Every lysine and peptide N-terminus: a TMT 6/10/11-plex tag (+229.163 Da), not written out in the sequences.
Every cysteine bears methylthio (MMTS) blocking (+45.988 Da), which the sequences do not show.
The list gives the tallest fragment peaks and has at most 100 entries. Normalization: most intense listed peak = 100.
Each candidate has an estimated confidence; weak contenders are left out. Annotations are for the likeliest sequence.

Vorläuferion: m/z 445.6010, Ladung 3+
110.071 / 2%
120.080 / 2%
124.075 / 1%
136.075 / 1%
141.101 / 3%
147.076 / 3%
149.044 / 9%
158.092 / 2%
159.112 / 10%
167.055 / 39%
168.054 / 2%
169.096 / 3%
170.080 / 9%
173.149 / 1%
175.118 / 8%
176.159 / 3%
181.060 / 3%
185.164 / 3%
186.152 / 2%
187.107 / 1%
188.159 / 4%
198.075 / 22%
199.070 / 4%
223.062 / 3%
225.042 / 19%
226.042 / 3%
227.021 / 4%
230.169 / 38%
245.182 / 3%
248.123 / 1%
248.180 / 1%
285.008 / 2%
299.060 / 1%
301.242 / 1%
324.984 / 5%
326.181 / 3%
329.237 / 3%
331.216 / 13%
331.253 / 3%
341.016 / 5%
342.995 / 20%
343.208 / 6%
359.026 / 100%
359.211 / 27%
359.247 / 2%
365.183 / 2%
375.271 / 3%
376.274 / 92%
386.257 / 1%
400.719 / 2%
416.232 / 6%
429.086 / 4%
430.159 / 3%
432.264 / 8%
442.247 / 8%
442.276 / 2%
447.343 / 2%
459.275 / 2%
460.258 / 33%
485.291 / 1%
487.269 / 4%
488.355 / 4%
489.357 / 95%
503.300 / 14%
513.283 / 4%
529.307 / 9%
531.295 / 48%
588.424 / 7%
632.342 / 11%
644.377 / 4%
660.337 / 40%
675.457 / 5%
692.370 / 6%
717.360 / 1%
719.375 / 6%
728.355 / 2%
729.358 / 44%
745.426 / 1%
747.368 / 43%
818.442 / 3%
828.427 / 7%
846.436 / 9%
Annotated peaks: 159.11 (internal SV-CO), 169.10 (internal SV-H2O), 187.11 (internal SV), 230.17 (cleaved tag), 245.18 (y2++), 331.22 (a1+), 359.21 (b1+), 359.25 (y1-NH3+), 376.27 (y1+), 432.26 (a2+), 442.25 (b2-H2O+), 460.26 (b2+), 489.36 (y2+), 503.30 (a3+), 513.28 (b3-H2O+), 531.30 (b3+), 588.42 (y3+), 632.34 (a4+), 660.34 (b4+), 675.46 (y4+), 719.38 (a5+), 729.36 (b5-H2O+), 747.37 (b5+), 818.44 (a6+), 828.43 (b6-H2O+), 846.44 (b6+)
Sequence: ETAESVLK - 0.99
Mods: only the fixed ones
Chemical formula: C53[13C]8H105N11[15N]2O19
Calculated mass: 1333.7859 Da
Error: -3.5 ppm
Matched intensity: 61%
Cleavages seen: 7 of 7
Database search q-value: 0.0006
Measured neutral mass: 1333.781 Da
Order taken from the database: none

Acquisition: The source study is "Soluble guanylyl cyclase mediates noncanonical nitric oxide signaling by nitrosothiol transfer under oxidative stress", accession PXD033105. The study's record names Mus musculus and Rattus norvegicus. Protease used: trypsin. Instrument used: Q Exactive HF.